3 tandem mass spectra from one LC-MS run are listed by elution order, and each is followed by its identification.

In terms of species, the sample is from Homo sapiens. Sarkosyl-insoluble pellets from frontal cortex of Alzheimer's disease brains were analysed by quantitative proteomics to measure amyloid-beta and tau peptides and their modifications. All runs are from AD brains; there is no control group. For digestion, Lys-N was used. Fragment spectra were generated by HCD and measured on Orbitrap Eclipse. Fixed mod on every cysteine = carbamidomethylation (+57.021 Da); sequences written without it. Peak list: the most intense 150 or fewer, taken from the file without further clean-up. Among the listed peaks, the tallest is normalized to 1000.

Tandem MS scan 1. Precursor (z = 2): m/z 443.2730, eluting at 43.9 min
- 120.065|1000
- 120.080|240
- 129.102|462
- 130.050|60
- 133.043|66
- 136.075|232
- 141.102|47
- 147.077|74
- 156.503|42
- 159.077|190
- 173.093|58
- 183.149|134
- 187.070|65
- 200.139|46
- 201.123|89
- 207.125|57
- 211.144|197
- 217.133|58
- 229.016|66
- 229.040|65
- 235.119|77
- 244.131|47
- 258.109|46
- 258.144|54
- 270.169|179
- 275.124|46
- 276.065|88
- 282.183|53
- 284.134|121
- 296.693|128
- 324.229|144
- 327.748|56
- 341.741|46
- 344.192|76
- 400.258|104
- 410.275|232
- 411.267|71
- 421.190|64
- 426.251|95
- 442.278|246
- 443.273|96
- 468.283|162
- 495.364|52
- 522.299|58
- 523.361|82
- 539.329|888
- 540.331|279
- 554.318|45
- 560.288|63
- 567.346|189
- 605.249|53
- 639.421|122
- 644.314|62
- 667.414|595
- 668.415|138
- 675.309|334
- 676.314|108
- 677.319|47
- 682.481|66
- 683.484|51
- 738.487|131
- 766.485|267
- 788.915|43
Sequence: KAPIISGVT
Probability correct: 99%
Mass error: -1.9 ppm | Backbone bonds with an ion: 5 of 8 | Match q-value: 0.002 | Measured neutral mass: 884.531 Da | Stretches of unproven order: K1-A2, P3-I4, S6-G7
Fragment matches:
  120.07 y1
  667.41 b7
  766.49 b8
  410.28 b4
  567.35 int. PIISGV
  468.28 int. PIISG
  324.23 int. PII
  668.42 b7 isotope
  738.49 a8
  296.69 b6-H2O++
  639.42 a7
  443.27 p++
  201.12 y2-H2O
  523.36 b5
  258.14 y3-H2O
  282.18 int. API
  495.36 a5
  244.13 int. SGV
  200.14 b2
Apparently also in the isolation window: KTAVCDIPPRGL (3+), giving b4 400.26, y4 442.28, y5 539.33, b5 560.29, b6 675.31

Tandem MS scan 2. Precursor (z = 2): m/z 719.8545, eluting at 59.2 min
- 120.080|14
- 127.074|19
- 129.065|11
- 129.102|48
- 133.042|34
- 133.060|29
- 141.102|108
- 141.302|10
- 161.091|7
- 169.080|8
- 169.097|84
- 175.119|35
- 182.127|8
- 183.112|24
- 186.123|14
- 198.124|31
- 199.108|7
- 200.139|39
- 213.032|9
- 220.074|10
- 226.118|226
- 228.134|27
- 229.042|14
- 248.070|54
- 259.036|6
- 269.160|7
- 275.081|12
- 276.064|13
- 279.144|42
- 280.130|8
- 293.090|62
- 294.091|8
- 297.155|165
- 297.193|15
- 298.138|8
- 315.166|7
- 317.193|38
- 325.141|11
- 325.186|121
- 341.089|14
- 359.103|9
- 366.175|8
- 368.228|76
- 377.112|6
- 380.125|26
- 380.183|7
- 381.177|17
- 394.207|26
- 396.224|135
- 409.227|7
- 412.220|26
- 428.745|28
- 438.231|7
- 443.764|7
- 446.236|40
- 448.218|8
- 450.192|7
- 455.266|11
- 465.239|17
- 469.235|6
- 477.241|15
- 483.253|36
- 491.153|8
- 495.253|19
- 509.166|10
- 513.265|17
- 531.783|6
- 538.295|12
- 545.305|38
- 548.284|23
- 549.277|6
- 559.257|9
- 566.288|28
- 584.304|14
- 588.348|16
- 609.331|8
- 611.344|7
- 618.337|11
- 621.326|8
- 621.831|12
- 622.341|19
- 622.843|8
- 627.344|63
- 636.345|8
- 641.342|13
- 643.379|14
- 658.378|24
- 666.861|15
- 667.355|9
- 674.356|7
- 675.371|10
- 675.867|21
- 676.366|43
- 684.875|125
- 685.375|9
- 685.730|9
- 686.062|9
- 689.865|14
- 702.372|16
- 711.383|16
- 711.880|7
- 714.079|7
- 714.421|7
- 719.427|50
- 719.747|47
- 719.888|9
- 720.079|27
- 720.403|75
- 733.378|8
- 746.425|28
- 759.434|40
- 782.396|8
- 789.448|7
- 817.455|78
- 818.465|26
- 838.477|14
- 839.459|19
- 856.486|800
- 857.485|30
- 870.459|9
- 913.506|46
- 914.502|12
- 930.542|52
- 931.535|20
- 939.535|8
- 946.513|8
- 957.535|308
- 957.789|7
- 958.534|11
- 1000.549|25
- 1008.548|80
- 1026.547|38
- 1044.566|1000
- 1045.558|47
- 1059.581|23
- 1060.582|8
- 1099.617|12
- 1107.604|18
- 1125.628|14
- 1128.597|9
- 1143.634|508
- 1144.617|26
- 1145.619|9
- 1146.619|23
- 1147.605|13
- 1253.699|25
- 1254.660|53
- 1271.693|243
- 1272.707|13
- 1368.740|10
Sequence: KLQAFSAAIESCN
Probability correct: 90%
Mass error: +1.6 ppm | Backbone bonds with an ion: 8 of 12 | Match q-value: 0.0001 | Measured neutral mass: 1437.694 Da | Stretches of unproven order: K1-F5
Fragment matches:
  817.46 b8
  293.09 y2
  930.54 b9
  913.51 b9-NH3
  133.04 imm(C(cam))
  133.06 y1
  746.43 b7
  818.47 b8 isotope
  380.13 y3
  1146.62 b11
  1059.58 b10
  588.35 b5
  120.08 imm(F)
  276.06 y2-NH3
  275.08 y2-H2O
  914.50 b9-NH3 isotope
  509.17 y4
  675.37 b6
  1128.60 b11-H2O
  1060.58 b10 isotope
  491.15 y4-H2O
  294.09 y2 isotope
  409.23 b8++

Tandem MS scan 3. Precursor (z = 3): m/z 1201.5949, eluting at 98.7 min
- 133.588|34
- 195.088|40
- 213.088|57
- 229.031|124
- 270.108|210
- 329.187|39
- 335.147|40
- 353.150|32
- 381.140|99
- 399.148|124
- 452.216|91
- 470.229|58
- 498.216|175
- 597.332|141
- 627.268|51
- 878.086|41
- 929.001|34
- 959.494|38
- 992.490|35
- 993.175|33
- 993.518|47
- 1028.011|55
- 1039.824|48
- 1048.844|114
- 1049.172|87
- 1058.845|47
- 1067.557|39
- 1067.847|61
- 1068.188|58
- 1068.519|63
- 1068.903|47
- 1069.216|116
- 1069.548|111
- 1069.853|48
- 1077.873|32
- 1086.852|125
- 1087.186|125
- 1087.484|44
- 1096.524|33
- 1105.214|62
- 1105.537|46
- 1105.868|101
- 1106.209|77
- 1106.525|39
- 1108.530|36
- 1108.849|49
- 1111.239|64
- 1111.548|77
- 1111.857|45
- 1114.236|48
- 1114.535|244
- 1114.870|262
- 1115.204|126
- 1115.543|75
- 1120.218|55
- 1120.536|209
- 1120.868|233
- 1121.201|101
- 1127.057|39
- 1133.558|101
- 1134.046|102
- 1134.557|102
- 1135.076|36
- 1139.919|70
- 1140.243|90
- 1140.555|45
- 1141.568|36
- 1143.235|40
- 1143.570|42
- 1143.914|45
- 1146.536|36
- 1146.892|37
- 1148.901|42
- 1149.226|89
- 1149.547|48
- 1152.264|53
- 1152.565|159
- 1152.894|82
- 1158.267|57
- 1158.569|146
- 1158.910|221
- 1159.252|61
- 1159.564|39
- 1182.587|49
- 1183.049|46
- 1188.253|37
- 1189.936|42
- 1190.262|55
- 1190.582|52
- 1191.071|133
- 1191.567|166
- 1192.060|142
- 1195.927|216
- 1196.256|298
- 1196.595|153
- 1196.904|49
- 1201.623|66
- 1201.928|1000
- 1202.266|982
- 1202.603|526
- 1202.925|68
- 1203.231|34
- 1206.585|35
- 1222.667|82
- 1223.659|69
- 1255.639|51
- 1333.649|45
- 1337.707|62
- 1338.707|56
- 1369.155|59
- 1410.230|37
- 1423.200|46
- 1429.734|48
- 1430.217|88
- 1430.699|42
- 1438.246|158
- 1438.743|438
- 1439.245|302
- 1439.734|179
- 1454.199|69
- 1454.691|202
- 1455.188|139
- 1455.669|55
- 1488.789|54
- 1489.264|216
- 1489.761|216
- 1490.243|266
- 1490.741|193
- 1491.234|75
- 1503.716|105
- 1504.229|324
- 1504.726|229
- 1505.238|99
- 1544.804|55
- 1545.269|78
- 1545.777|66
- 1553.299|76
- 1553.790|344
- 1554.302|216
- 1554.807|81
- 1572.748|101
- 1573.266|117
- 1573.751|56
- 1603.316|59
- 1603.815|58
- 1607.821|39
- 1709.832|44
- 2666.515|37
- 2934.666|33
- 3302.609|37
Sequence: [Acetyl]-SGPDVETPSAIQICRIMRPDDANVAGNVHGGTIL
Probability correct: 90%
Mass error: +0.3 ppm | Backbone bonds with an ion: 9 of 33 | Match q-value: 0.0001 | Measured neutral mass: 3601.763 Da | Stretches of unproven order: S1-D4, P8-I11, Q12-D20, A22-N27, H29-L34
Fragment matches:
  1438.74 y27++ isotope
  1504.23 b28++ isotope
  1439.25 y27++ 2nd isotope
  1196.26 p-NH3+++ isotope
  1504.73 b28++ 2nd isotope
  1195.93 p-NH3+++
  270.11 int. GPD
  1454.69 b27++ isotope
  1439.73 y27++ 3rd isotope
  498.22 b5
  1191.57 b21++ isotope
  1438.25 y27++
  1196.60 p-NH3+++ 2nd isotope
  1192.06 b21++ 2nd isotope
  597.33 y6
  1455.19 b27++ 2nd isotope
  1191.07 b21++
  399.15 b4
  1503.72 b28++
  1133.56 b20++
  381.14 b4-H2O
  1505.24 b28++ 3rd isotope
  1222.67 y13
  1553.30 y29++
  1454.20 b27++
  1337.71 y14
  470.23 a5
  1338.71 y14 isotope
  1544.80 y29-NH3++
  1488.79 y28++
  627.27 b6
  1429.73 y27-NH3++
  3302.61 y31-NH3
  1206.59 b12-H2O
  1096.52 b11